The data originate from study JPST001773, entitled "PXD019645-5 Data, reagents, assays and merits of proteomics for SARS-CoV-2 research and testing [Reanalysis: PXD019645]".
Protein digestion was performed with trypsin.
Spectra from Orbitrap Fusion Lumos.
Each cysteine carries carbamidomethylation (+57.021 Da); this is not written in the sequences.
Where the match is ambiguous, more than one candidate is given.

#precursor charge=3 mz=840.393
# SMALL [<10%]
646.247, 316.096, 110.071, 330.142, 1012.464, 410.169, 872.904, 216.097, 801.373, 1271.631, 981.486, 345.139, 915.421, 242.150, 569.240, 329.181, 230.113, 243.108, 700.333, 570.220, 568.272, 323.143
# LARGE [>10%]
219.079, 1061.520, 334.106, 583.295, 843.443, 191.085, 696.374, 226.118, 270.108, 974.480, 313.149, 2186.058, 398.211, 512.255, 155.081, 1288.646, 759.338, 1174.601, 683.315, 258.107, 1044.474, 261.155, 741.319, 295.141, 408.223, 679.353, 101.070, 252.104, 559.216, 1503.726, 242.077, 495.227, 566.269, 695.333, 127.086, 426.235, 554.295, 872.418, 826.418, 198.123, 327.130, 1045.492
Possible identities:
* M[+15.9949]ADPQSIQESQNLSMFLANHNK [secure]
Formula: C105H167N31O37S2 | Calculated monoisotopic mass: 2518.1581 Da | Share of listed intensity explained: 87% | Bonds covered: 16 of 21 | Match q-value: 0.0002 | Order taken from the database: M1-A2, P4-Q5, Q8-E9, S10-Q11, N21-K22
Matched peaks: b2 (219.079) | y9 (1061.520) | b3 (334.106) | y5 (583.295) | y7 (843.443) | a2 (191.085) | y6 (696.374) | int PQ (226.118) | b3-CH4SO (270.108) | y8 (974.480) | int PQS (313.149) | y19 (2186.058) | y3 (398.211) | y4 (512.255) | b2-CH4SO (155.081) | y11 (1288.646) | b7 (759.338) | y10 (1174.601) | int QE (258.107) | y2 (261.155) | b7-H2O (741.319) | int PQS-H2O (295.141) | y6-NH3 (679.353) | imm. Q (101.070) | b5 (559.216) | y13 (1503.726) | y4-NH3 (495.227) | y5-NH3 (566.269) | b7-CH4SO (695.333) | int PQSI (426.235) | int PQSIQ (554.295) | y15-NH3(2+) (872.418) | y7-NH3 (826.418) | int PQ-CO (198.123) | int QES-H2O (327.130) | b6 (646.247) | b3-H2O (316.096) | imm. H (110.071) | int SQN (330.142) | int QS (216.097) | y11-NH3 (1271.631) | int QES (345.139) | int IQ (242.150) | int QSI (329.181) | int QE-CO (230.113) | int QN (243.108) | y12-NH3(2+) (700.333) | int ANH (323.143)